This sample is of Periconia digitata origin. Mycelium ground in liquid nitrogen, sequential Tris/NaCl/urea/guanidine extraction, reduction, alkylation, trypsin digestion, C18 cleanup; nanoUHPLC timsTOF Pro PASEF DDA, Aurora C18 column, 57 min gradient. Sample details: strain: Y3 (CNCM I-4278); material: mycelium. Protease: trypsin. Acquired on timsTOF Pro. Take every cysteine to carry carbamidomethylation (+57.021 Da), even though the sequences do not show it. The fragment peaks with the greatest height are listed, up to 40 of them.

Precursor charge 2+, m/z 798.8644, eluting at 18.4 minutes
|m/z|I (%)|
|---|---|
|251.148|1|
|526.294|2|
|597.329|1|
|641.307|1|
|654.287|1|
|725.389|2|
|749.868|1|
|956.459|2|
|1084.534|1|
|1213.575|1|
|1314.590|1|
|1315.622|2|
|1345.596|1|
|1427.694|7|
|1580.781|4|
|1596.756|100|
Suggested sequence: HIQDFSTASEVEPH
Probability: 0.25
Lower-ranked matches: other - 0.75
Observed mass: 1595.714 Da
Labelled peaks:
b_2 +HI: 251.148
b_5 +QDF: 641.307